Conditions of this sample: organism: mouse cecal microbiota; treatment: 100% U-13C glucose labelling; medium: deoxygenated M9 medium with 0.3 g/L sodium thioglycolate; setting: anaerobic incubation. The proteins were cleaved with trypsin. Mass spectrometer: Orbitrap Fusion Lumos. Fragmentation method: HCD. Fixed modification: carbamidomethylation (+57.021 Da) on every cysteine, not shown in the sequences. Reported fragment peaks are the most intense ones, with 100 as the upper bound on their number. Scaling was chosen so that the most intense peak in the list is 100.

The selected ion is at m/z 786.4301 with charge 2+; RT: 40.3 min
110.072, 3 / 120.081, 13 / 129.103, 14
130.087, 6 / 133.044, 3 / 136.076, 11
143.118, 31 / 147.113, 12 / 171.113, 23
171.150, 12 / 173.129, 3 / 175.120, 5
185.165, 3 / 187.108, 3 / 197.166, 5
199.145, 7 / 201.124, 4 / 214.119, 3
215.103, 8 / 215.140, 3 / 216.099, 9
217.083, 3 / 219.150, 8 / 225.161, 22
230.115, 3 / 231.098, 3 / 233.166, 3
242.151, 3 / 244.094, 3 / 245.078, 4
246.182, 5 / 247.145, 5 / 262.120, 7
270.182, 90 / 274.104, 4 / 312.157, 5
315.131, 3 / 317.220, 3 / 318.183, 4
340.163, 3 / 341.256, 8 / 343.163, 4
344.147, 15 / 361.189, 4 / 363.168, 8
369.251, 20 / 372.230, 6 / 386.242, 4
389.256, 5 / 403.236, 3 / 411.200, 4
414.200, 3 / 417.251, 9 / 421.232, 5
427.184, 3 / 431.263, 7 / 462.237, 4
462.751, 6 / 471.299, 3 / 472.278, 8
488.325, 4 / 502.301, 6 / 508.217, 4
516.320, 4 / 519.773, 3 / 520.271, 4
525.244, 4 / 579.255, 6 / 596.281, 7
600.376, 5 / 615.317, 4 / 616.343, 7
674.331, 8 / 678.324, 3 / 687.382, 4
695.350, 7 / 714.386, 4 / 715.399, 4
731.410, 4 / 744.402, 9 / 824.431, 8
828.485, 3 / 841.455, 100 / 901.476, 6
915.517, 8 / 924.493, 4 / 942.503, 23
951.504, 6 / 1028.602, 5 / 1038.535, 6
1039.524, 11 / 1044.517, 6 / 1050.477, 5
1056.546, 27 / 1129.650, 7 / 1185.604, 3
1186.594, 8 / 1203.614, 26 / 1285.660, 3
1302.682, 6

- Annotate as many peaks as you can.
  147.113 is y_1; 246.182 is y_2; 317.220 is y_3; 431.263 is y_4; 502.301 is y_5; 616.343 is y_6; 687.382 is y_7; 744.402 is y_8; 841.455 is y_9; 421.232 is y_9^2; 942.503 is y_10; 1056.546 is y_11; 1203.614 is y_12; 1302.682 is y_13; 171.113 is b_2; 270.182 is b_3; 369.251 is b_4; 516.320 is b_5; 731.410 is b_7; 129.103 is y_1-H2O; 130.087 is y_1-NH3; 824.431 is y_9-NH3; 924.493 is y_10-H2O; 462.751 is y_10-H2O^2; 1038.535 is y_11-H2O; 1039.524 is y_11-NH3; 519.773 is y_11-H2O^2; 1185.604 is y_12-H2O; 1186.594 is y_12-NH3; 1285.660 is y_13-NH3; 714.386 is b_7-NH3; 143.118 is a_2; 341.256 is a_4; 488.325 is a_5; 171.150 is int VV-CO; 199.145 is int VV; 216.099 is int NT; 219.150 is int VF-CO; 247.145 is int VF; 262.120 is int FN; 340.163 is int PGAN; 361.189 is int VFN; 363.168 is int FNT; 411.200 is int PGANA; 462.237 is int VFNT; 525.244 is int PGANAN; 120.081 is Imm-F; 520.271 is y_11-H2O^2 iso1

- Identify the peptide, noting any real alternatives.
  * GIVVFNTPGANANAVK (prob. 99%)

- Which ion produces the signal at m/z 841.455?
  Assignment for m/z 841.455: y_9, i.e. the last 9 residues (PGANANAVK), charge 1+.

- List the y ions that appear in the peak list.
  y1, y2, y3, y4, y5, y6, y7, y8, y9, y10, y11, y12 and y13.

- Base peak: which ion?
  Assignment for m/z 841.455: y_9, i.e. the last 9 residues (PGANANAVK), charge 1+.

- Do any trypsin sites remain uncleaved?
  There are none.